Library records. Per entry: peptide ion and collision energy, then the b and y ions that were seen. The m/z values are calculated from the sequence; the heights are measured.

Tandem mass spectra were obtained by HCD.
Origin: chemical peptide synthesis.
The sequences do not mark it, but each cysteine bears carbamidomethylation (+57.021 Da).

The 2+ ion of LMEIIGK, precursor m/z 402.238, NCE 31
- 147.113|18% = y1
- 204.134|100% = y2
- 245.132|17% = b2
- 317.218|93% = y3
- 374.174|54% = b3
- 430.302|25% = y4
- 487.258|4% = b4
- 559.345|50% = y5
- 690.385|38% = y6

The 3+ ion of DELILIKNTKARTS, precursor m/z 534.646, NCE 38
- 245.077|100% = b2
- 332.193|2% = y6(2+)
- 358.161|26% = b3
- 363.199|4% = y3
- 389.214|7% = y7(2+)
- 434.236|17% = y4
- 453.262|46% = y8(2+)
- 471.245|3% = b4
- 509.804|36% = y9(2+)
- 562.331|13% = y5
- 566.346|53% = y10(2+)
- 584.329|1% = b5
- 622.888|35% = y11(2+)
- 663.378|21% = y6
- 679.430|12% = y12(2+)
- 777.421|51% = y7
- 905.516|36% = y8
- 1018.600|14% = y9
- 1131.684|6% = y10

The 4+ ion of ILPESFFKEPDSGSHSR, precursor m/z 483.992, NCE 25
- 227.175|11% = b2
- 315.651|6% = y6(2+)
- 421.691|10% = y8(2+)
- 494.232|2% = y13(3+)
- 550.260|2% = y10(2+)
- 569.597|100% = y15(3+)
- 607.292|4% = y16(3+)
- 623.794|3% = y11(2+)
- 630.295|3% = y6
- 697.328|2% = y12(2+)
- 740.844|14% = y13(2+)
- 805.366|5% = y14(2+)
- 842.375|5% = y8

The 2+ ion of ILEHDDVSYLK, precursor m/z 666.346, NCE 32
- 147.113|59% = y1
- 227.175|47% = b2
- 260.197|38% = y2
- 356.218|5% = b3
- 423.260|12% = y3
- 455.219|2% = b8(2+)
- 488.740|100% = y8(2+)
- 493.277|11% = b4
- 510.292|22% = y4
- 553.262|46% = y9(2+)
- 608.304|8% = b5
- 609.361|20% = y5
- 609.804|58% = y10(2+)
- 723.331|17% = b6
- 724.388|17% = y6
- 822.399|24% = b7
- 839.415|53% = y7
- 909.431|24% = b8
- 976.473|48% = y8
- 1072.495|23% = b9
- 1105.516|52% = y9
- 1185.579|7% = b10
- 1218.600|8% = y10

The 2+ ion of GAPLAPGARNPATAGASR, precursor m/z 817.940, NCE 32
- 175.119|100% = y1
- 226.119|100% = b3
- 339.203|100% = b4
- 410.240|100% = b5
- 613.323|100% = y13(2+)
- 730.384|100% = y8
- 753.910|100% = y16(2+)
- 844.427|50% = y9

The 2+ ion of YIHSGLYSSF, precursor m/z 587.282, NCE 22
- 166.086|100% = y1
- 253.118|96% = y2
- 277.155|3% = b2
- 340.150|23% = y3
- 414.214|11% = b3
- 417.711|6% = b7(2+)
- 461.227|8% = b8(2+)
- 501.246|3% = b4
- 503.214|9% = y4
- 504.743|12% = b9(2+)
- 558.267|8% = b5
- 671.351|37% = b6
- 760.351|2% = y7
- 834.414|76% = b7
- 897.410|7% = y8
- 921.446|75% = b8
- 1008.479|54% = b9

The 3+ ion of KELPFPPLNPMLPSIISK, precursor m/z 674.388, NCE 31
- 147.113|15% = y1
- 234.145|11% = y2
- 258.145|3% = b2
- 322.703|10% = y6(2+)
- 347.229|10% = y3
- 356.705|31% = b6(2+)
- 371.229|15% = b3
- 405.231|9% = b7(2+)
- 460.313|3% = y4
- 468.282|6% = b4
- 493.291|43% = y9(2+)
- 518.795|5% = b9(2+)
- 547.345|4% = y5
- 567.321|8% = b10(2+)
- 615.350|85% = b5
- 644.398|100% = y6
- 655.381|3% = y12(2+)
- 689.384|4% = b12(2+)
- 703.907|21% = y13(2+)
- 712.403|12% = b6
- 757.482|45% = y7
- 809.456|1% = b7
- 888.522|14% = y8
- 922.540|25% = b8
- 985.575|53% = y9
- 1036.583|35% = b9
- 1099.618|8% = y10
- 1264.676|3% = b11

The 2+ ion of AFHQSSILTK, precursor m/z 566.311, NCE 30
- 147.113|17% = y1
- 219.113|3% = b2
- 248.160|24% = y2
- 356.172|25% = b3
- 361.245|9% = y3
- 457.259|100% = y8(2+)
- 474.329|1% = y4
- 484.230|9% = b4
- 530.793|15% = y9(2+)
- 561.361|3% = y5
- 571.262|4% = b5
- 648.393|22% = y6
- 658.294|6% = b6
- 771.378|11% = b7
- 776.451|29% = y7
- 884.462|8% = b8
- 913.510|14% = y8
- 985.510|2% = b9

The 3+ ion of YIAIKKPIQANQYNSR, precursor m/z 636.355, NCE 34
- 175.119|5% = y1
- 262.151|4% = y2
- 277.155|40% = b2
- 348.192|21% = b3
- 376.194|10% = y3
- 461.276|2% = b4
- 539.257|23% = y4
- 595.799|12% = y10(2+)
- 659.847|32% = y11(2+)
- 667.316|16% = y5
- 717.466|2% = b6
- 723.894|20% = y12(2+)
- 780.436|10% = y13(2+)
- 781.359|23% = y6
- 815.955|39% = y14(2+)
- 852.396|31% = y7
- 872.497|3% = y15(2+)
- 927.603|1% = b8
- 980.454|17% = y8
- 1093.538|6% = y9
- 1190.591|100% = y10
- 1318.686|9% = y11
- 1446.781|1% = y12

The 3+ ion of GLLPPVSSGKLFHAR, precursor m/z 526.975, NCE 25
- 171.113|9% = b2
- 284.197|7% = b3
- 478.302|1% = b5
- 551.312|1% = y10(2+)
- 599.838|19% = y11(2+)
- 648.365|100% = y12(2+)
- 704.907|11% = y13(2+)

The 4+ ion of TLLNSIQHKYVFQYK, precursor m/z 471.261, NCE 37
- 147.113|52% = y1
- 215.139|86% = b2
- 293.155|4% = y4(2+)
- 310.176|100% = y2
- 328.223|4% = b3
- 438.235|32% = y3
- 488.269|7% = y7(2+)
- 529.298|8% = b5
- 556.798|28% = y8(2+)
- 585.303|63% = y4
- 594.330|12% = y14(3+)
- 620.827|3% = y9(2+)
- 677.369|11% = y10(2+)
- 684.372|37% = y5
- 720.885|25% = y11(2+)
- 777.907|22% = y12(2+)
- 834.449|3% = y13(2+)
- 847.435|57% = y6
- 975.530|40% = y7
- 1112.589|31% = y8
- 1240.647|9% = y9
- 1353.731|4% = y10